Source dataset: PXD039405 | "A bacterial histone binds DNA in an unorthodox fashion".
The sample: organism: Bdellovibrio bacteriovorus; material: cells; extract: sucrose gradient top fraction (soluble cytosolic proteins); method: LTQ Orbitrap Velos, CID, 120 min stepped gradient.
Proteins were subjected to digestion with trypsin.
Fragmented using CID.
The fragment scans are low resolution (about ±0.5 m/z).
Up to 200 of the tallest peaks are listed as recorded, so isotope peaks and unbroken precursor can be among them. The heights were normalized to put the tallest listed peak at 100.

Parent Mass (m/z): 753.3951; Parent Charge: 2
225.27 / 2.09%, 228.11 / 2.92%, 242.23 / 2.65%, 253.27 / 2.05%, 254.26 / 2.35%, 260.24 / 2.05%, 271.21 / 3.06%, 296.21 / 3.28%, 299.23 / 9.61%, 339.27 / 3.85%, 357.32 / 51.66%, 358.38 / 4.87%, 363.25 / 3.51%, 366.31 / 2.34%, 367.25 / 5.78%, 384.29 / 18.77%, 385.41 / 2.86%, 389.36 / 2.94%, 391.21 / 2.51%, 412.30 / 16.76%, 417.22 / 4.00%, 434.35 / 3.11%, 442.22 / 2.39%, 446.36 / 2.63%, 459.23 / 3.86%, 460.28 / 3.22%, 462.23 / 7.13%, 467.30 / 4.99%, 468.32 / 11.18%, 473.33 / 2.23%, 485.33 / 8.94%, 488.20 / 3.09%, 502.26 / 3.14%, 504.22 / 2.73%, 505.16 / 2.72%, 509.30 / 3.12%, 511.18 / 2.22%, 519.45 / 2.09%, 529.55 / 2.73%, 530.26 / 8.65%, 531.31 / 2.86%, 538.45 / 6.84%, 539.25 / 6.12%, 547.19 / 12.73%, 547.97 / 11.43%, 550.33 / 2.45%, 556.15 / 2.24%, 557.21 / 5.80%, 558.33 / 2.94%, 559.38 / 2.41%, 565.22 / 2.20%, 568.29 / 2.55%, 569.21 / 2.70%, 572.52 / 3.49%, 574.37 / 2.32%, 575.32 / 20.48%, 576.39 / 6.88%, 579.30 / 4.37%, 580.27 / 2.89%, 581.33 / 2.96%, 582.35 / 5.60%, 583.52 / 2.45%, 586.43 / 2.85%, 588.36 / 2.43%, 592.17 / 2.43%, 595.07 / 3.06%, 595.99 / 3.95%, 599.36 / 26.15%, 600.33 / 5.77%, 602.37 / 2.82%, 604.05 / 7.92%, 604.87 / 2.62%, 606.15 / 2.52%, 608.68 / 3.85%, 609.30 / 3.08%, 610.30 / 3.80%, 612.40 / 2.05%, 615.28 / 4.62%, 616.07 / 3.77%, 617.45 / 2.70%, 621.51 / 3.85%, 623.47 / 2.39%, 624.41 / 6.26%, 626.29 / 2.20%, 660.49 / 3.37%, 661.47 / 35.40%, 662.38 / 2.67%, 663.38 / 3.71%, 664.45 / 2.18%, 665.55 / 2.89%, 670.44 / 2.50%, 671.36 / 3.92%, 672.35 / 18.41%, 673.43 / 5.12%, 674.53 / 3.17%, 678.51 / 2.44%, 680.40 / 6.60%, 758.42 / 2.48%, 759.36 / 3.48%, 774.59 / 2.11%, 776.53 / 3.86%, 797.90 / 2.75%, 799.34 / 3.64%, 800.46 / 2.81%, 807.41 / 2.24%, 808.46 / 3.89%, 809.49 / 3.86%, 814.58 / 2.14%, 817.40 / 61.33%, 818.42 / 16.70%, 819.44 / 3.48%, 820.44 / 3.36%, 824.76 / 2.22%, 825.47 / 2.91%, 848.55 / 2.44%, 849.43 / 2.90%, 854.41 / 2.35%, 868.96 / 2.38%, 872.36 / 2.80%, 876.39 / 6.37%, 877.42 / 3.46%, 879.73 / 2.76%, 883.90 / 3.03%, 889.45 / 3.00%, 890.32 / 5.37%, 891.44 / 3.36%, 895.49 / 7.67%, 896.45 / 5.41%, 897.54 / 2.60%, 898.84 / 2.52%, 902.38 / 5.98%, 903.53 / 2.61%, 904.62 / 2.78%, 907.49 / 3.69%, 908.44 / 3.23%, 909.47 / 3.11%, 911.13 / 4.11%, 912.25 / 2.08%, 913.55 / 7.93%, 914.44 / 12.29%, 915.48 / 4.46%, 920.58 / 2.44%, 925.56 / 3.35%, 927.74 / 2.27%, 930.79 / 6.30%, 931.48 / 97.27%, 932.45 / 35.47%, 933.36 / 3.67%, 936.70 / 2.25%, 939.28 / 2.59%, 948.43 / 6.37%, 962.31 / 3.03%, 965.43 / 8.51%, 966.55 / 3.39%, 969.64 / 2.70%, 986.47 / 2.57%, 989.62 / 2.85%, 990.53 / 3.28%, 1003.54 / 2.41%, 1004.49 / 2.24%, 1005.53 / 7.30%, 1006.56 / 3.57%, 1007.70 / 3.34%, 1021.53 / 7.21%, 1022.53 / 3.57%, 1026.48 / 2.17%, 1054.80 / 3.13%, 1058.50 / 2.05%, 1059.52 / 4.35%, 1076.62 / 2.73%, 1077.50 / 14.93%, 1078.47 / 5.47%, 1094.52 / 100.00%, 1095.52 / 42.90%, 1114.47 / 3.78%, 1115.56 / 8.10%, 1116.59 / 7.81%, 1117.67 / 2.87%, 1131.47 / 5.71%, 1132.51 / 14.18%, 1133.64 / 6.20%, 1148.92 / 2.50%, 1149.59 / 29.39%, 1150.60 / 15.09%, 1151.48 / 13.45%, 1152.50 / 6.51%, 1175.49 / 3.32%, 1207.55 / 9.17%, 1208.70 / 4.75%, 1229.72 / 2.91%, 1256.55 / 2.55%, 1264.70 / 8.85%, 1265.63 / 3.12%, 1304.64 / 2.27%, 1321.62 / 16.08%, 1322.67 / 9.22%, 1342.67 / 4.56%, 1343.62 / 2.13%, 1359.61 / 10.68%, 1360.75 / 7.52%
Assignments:
260.24 y2 +LK
357.32 y3 +P
485.33 y4 +Q
599.36 y5 +N
817.40 y7 +SM
931.48 y8 +N
1094.52 y9 +Y
1207.55 y10 +L
1264.70 y11 +G
1321.62 y12 +G
661.47 y12^2+
299.23 b4
412.30 b5 +L
575.32 b6 +Y
907.49 b9 +NSM
1021.53 b10 +N
1149.59 b11 +Q
1359.61 b13 +PL
468.32 y4-NH3
914.44 y8-NH3
1077.50 y9-NH3
671.36 b7-H2O
672.35 b7-NH3
758.42 b8-H2O
759.36 b8-NH3
889.45 b9-H2O
1132.51 b11-NH3
1342.67 b13-NH3
271.21 a4
384.29 a5
358.38 y3 isotope
576.39 b6 isotope
600.33 y5 isotope
673.43 b7-NH3 isotope
818.42 y7 isotope
915.48 y8-NH3 isotope
932.45 y8 isotope
1022.53 b10 isotope
1078.47 y9-NH3 isotope
1095.52 y9 isotope
1133.64 b11-NH3 isotope
1150.60 b11 isotope
1208.70 y10 isotope
1265.63 y11 isotope
1322.67 y12 isotope
1343.62 b13-NH3 isotope
1360.75 b13 isotope
Shortlist:
1. ALGGLYNSMNQPLK (near certain)
Modifications: none; Molecular formula: C66H108N18O20S; Precursor mass error: +3.2 ppm; Explained intensity: 59%; Backbone bonds with an ion: 11 of 13; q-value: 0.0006; Protein: diguanylate cyclase (Bd3766, Q6MGZ9); Location: 272-285; Organism: Bdellovibrio bacteriovorus; Neutral mass: 1504.776 Da